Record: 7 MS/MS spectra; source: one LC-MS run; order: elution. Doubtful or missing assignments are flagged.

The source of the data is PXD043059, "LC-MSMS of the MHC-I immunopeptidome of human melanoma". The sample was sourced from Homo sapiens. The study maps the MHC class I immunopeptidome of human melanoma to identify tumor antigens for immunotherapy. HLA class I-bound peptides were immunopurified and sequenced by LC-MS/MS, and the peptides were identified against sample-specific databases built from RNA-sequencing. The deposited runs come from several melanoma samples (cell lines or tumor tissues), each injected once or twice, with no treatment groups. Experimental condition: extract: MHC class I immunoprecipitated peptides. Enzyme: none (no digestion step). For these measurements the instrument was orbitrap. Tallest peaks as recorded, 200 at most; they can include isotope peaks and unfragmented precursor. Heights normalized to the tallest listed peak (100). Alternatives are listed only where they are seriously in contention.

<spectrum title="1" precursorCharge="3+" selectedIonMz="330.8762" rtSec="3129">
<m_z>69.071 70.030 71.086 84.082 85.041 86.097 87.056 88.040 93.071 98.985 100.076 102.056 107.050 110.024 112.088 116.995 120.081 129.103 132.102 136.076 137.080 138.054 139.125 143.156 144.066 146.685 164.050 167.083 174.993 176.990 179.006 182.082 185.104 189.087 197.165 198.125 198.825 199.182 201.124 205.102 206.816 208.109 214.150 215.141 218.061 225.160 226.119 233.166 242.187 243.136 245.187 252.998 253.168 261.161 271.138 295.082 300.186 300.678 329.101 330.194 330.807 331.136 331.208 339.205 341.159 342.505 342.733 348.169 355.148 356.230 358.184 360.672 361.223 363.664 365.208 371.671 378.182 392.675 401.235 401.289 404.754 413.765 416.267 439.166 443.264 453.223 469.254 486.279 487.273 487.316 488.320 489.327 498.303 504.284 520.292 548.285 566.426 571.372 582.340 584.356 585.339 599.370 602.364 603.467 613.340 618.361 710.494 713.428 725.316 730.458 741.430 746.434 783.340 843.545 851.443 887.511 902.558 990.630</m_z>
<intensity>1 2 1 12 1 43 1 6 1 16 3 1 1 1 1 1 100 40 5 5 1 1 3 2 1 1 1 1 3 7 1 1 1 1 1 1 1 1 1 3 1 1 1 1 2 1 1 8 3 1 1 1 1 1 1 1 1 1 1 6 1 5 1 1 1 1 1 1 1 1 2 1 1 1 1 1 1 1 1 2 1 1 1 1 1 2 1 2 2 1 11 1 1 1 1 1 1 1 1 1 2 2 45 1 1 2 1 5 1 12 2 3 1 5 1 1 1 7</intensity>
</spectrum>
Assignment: FLKNSRIL
Certainty: confident, 99%
Runners-up: none
Molecular formula: C46H79N13O11
Matched intensity: 63%
Bonds covered: 7 of 7
Protein: Adenylyl cyclase-associated protein 2 (CAP2, P40123)
Observed mass: 989.607 Da
Residues the ladder does not order: none
What each peak is:
Imm-F: 120.081
y5: 602.364
Imm-L/I: 86.097
Imm-K-NH3: 84.082
y6: 730.458
y4: 488.320
a2: 233.166
y6-NH3: 713.428
y1: 132.102
y7: 843.545
internal LK: 242.187
b6: 746.434
internal KNSR: 486.279
y5-NH3: 585.339
internal NSR: 358.184
y3: 401.289
b2: 261.161
Imm-R-NH3: 112.088
y4 isotope: 489.327
y5-H2O: 584.356
y7-NH3++: 413.765
internal LKN: 356.230
Imm-N: 87.056
y2: 245.187
internal LKNS: 443.264
b6-NH3++: 365.208

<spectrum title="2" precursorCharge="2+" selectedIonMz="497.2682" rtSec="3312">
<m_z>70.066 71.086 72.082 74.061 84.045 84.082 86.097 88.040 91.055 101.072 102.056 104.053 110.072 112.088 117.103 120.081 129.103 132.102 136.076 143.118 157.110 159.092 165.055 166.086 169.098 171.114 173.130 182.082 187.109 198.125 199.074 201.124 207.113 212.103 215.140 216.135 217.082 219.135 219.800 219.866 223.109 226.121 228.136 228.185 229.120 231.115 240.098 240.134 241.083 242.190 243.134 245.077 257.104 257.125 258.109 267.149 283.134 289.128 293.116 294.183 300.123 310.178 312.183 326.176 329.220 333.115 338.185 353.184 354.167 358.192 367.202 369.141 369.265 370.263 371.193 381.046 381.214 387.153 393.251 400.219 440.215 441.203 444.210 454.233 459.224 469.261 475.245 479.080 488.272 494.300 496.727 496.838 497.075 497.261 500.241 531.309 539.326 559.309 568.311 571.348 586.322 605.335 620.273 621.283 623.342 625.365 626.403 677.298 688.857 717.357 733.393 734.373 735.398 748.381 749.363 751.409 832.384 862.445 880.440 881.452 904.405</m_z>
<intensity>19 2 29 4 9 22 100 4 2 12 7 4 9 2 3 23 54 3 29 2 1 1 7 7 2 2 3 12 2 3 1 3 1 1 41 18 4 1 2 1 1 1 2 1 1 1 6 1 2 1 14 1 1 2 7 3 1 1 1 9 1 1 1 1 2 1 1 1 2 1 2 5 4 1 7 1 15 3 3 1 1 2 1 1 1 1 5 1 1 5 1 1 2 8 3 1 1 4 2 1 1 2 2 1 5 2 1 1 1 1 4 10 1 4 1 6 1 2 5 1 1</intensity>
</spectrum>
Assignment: LEQEISKF
Certainty: confident, 99%
Runners-up: none
Molecular formula: C45H72N10O15
Matched intensity: 56%
Bonds covered: 7 of 7
Protein: Biogenesis of lysosome-related organelles complex 1 subunit 6 (BLOC1S6, Q9UL45)
Observed mass: 992.522 Da
Residues the ladder does not order: none
What each peak is:
Imm-L/I: 86.097
a2: 215.140
Imm-F: 120.081
Imm-K-NH3: 84.082
internal SK: 216.135
y3: 381.214
b2: 243.134
Imm-Q: 101.072
y6-NH3: 734.373
Imm-E-H2O: 84.045
y2: 294.183
Imm-E: 102.056
y1: 166.086
internal EQ: 258.109
b3: 371.193
internal EQ-H2O: 240.098
y6: 751.409
y4: 494.300
y5: 623.342
y7: 880.440
internal EQE-H2O: 369.141
y6-H2O: 733.393
b4: 500.241
internal IS: 201.124
internal IS-CO: 173.130
internal EQE: 387.153
internal SK-H2O: 198.125
internal ISK: 329.220
y6-H2O++: 367.202
y5-H2O: 605.335
b3-NH3: 354.167
b3-H2O: 353.184

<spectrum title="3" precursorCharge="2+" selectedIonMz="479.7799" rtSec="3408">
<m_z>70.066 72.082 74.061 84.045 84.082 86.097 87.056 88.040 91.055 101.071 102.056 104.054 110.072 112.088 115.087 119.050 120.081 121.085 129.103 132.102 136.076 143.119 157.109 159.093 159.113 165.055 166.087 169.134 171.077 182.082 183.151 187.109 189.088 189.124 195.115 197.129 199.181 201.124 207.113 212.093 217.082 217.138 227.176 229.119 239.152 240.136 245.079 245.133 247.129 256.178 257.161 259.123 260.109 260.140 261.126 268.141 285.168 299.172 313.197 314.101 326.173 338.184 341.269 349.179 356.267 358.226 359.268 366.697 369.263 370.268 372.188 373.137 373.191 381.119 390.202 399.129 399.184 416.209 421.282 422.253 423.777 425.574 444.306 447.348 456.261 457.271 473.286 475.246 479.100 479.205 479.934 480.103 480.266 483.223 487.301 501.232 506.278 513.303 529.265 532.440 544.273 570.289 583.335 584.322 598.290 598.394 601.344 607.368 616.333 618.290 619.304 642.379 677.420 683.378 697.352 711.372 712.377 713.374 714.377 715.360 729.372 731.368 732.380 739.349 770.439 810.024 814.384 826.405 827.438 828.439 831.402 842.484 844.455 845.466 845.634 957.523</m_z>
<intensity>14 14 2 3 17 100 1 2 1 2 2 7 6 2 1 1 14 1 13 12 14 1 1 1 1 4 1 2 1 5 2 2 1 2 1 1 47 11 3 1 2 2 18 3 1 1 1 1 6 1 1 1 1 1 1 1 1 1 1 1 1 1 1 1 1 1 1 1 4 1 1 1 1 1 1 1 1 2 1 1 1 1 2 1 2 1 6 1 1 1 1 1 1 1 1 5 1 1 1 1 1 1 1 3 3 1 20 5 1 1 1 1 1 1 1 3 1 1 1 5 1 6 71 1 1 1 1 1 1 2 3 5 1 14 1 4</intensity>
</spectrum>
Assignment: LLMQRQGL
Certainty: probable, 95%
Runners-up: none
Molecular formula: C41H75N13O11S
Matched intensity: 58%
Bonds covered: 7 of 7
Protein: Rho family-interacting cell polarization regulator 1 (RIPOR1, Q6ZS17)
Observed mass: 957.545 Da
Residues the ladder does not order: none
What each peak is:
Imm-L/I: 86.097
y6: 732.380
a2: 199.181
y5: 601.344
b2: 227.176
y7: 845.466
y1: 132.102
Imm-M: 104.054
y4: 473.286
y6-NH3: 715.360
y5-NH3: 584.322
Imm-Q-NH3: 84.045
internal MQR: 416.209
internal LM-CO: 217.138
y4-NH3: 456.261
y7-NH3: 828.439
y2: 189.124
Imm-Q: 101.071
Imm-R-NH3: 112.088
y6++: 366.697
internal MQ: 260.109
y3-H2O: 299.172
b6: 770.439
b5: 642.379
internal QR: 285.168
internal LM: 245.133
internal LMQ: 373.191
Probable co-eluting peptide: KQDEPIDL/2 at m/z 479.25, with y2 247.129, b2 257.161, b3 372.188, y4 457.271, b4 501.232, b5 598.290, b6 711.372

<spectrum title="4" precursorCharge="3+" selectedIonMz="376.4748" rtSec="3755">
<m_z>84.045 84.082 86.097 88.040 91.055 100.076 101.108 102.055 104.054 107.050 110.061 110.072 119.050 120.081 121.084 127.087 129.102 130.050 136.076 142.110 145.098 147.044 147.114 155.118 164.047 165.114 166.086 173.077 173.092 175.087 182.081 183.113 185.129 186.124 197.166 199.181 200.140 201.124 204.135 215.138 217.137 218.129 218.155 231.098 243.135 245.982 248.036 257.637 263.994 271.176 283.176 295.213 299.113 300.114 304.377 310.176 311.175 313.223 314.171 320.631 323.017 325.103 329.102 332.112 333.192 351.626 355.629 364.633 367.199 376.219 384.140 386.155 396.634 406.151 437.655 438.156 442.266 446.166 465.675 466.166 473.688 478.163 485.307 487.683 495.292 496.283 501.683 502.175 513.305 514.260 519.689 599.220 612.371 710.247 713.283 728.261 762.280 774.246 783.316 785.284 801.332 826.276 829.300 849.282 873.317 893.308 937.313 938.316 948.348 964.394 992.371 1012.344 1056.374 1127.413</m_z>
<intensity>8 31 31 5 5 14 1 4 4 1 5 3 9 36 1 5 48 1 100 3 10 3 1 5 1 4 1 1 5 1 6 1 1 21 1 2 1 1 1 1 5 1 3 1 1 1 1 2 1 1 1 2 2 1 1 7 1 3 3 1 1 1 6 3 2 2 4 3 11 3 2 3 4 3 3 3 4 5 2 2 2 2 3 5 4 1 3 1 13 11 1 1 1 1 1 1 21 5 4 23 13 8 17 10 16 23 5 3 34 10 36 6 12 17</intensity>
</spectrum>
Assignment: no reliable match
Observed mass: 1126.403 Da

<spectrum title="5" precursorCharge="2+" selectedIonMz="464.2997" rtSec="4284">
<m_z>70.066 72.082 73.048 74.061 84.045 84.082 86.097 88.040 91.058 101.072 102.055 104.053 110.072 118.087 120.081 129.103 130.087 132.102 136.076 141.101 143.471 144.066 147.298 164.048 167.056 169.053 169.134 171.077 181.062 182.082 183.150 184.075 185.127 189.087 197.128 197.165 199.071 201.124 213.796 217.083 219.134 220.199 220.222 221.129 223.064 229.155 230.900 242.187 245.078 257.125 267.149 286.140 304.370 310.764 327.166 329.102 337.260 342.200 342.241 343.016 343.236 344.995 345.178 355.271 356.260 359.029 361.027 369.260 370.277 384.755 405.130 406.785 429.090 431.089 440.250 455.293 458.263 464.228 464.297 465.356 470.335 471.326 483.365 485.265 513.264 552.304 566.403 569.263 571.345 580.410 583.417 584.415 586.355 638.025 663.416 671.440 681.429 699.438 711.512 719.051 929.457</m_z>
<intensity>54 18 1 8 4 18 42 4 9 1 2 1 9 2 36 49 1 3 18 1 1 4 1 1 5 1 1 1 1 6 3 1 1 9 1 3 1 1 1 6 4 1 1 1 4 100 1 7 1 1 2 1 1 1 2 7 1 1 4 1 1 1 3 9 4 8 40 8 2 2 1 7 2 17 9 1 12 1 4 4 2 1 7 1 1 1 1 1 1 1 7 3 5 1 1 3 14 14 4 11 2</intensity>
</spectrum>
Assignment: DTKLKIPL
Certainty: confident, 99%
Runners-up: none
Molecular formula: C43H78N10O12
Matched intensity: 53%
Bonds covered: 7 of 7
Protein: Lysosomal acid glucosylceramidase (GBA1, P04062)
Observed mass: 926.585 Da
Residues the ladder does not order: none
What each peak is:
y2: 229.155
Imm-P: 70.066
Imm-L/I: 86.097
Imm-K-NH3: 84.082
b6: 699.438
b6-H2O: 681.429
b4: 458.263
internal LKI: 355.271
b4-H2O: 440.250
a2: 189.087
Imm-T: 74.061
internal KL: 242.187
internal KLKI: 483.365
y5: 583.417
y7++: 406.785
b2: 217.083
b5: 586.355
y3: 342.241
y6: 711.512
parent++: 464.297
a1: 88.040
y6++: 356.260
y5 isotope: 584.415
y1: 132.102
b3: 345.178
y4: 470.335
b3-H2O: 327.166
parent-H2O++: 455.293
b2-H2O: 199.071
internal TKL: 343.236

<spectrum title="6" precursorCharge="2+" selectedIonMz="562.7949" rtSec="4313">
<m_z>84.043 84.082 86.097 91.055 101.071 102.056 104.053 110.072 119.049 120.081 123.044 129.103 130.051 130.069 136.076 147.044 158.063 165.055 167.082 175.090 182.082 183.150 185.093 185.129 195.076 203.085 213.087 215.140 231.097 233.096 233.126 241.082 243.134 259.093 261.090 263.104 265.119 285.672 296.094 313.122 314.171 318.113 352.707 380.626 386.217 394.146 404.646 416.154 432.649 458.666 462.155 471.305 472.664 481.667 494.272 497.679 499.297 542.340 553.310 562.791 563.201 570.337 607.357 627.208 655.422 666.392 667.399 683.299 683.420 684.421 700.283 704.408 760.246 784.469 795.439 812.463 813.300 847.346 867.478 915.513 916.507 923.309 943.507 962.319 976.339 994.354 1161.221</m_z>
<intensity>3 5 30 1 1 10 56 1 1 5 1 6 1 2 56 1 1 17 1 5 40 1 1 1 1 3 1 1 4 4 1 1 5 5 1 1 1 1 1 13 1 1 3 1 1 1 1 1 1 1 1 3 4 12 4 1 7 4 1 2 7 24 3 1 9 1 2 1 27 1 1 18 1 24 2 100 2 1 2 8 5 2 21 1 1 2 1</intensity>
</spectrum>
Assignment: RTQLALEMY
Certainty: probable, 90%
Runners-up: none
Molecular formula: C49H81N13O15S
Matched intensity: 75%
Bonds covered: 6 of 8
Protein: RB1-inducible coiled-coil protein 1 (RB1CC1, Q8TDY2)
Observed mass: 1123.575 Da
Residues the ladder does not order: R1-Q3
What each peak is:
b7: 812.463
Imm-M: 104.053
Imm-Y: 136.076
y1: 182.082
Imm-L/I: 86.097
b6: 683.420
b5: 570.337
a7: 784.469
b8: 943.507
y2: 313.122
Imm-E: 102.056
a6: 655.422
a8: 915.513
b4: 499.297
internal LE: 243.134
a5: 542.340
internal EM-CO: 233.096
Imm-E-H2O: 84.043
a4: 471.305
b7-NH3: 795.439
parent++: 562.791
internal EM: 261.090
b5-NH3: 553.310
internal ALE: 314.171
b5++: 285.672
b6-NH3: 666.392
internal LA: 185.129
internal LE-CO: 215.140
b3: 386.217
Imm-Q: 101.071
b6 isotope: 684.421
Probable co-eluting peptide: EEYPLTRAF/2 at m/z 563.28, with b2 259.093, y4 494.272, y5 607.357, y6 704.408, y7 867.478

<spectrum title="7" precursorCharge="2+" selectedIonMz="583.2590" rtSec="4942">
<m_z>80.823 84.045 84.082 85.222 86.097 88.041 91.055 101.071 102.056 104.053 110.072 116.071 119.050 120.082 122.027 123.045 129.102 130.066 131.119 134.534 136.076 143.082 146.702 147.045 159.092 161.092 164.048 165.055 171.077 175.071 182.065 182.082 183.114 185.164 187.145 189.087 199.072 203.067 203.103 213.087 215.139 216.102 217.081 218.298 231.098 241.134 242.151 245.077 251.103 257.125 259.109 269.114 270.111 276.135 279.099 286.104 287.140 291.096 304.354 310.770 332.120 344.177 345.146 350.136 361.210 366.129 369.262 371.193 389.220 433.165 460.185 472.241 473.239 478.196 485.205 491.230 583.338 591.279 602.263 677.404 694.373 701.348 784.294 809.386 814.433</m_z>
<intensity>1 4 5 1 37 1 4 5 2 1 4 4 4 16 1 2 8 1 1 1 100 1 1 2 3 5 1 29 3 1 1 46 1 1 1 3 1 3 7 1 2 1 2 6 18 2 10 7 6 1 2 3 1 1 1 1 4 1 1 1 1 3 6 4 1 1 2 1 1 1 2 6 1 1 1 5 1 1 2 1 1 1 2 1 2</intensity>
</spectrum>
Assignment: TELQFSDYY
Certainty: probable, 85%
Runners-up: none
Molecular formula: C54H72N10O19
Matched intensity: 65%
Bonds covered: 4 of 8
Protein: N-alpha-acetyltransferase 25, NatB auxiliary subunit (NAA25, Q14CX7)
Observed mass: 1164.503 Da
Residues the ladder does not order: T1-E2, L3-Q4, F5-D7
What each peak is:
Imm-Y: 136.076
y1: 182.082
Imm-L/I: 86.097
b2: 231.098
Imm-F: 120.082
internal LQ: 242.151
a2: 203.103
b4: 472.241
y2: 345.146
internal DY-CO: 251.103
Imm-Q: 101.071
Imm-E-H2O: 84.045
internal FSD: 350.136
internal SD: 203.067
Imm-E: 102.056
internal DY: 279.099
internal SDY: 366.129
internal QF: 276.135
internal LQF: 389.220
internal QFSD: 478.196
internal SD-CO: 175.071
internal ELQ: 371.193
Imm-D: 88.041
b2-H2O: 213.087